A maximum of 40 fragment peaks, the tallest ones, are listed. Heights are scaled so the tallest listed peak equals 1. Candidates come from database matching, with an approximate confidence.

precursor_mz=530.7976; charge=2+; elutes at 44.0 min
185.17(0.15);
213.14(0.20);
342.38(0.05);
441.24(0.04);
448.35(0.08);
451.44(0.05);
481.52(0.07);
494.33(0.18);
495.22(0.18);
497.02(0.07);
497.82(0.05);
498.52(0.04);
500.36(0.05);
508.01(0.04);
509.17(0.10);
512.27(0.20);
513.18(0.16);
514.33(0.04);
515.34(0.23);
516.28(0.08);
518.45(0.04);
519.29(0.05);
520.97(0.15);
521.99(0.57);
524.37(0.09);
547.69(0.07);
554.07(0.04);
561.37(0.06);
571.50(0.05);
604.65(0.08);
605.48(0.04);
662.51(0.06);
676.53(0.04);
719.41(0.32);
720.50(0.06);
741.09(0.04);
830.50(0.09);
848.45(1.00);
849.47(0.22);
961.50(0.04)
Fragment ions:
* 448.35 = y4
* 561.37 = y5 +L
* 662.51 = y6 +T
* 719.41 = y7 +G
* 848.45 = y8 +E
* 961.50 = y9 +L
* 481.52 = y9++
* 213.14 = b2 +VL
* 500.36 = b5 +EGT
* 830.50 = y8-H2O
* 185.17 = a2
* 521.99 = p-H2O++
* 720.50 = y7 iso1
* 849.47 = y8 iso1
Proposed sequence: VLEGTLTAEK (near certain)
Monoisotopic mass: 1059.5812 Da; Mass error: -0.5 ppm; Intensity explained: 57%; Bonds covered: 6 of 9; Termini: one end was not made by the enzyme; Stretches of unproven order: T7-K10

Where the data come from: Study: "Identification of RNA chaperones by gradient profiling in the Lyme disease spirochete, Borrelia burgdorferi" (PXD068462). This one is from Borreliella burgdorferi. Recorded for this sample: run type: fraction series; strain: B31-5A4; material: cell lysate; medium: BSK-II medium; extract: glycerol gradient 10-40% fraction; fraction: fraction 1. Digestion of the proteins employed trypsin. Acquisition details: instrument LTQ Orbitrap Velos, fragmentation CID. Fragment m/z values are accurate only to about 0.5.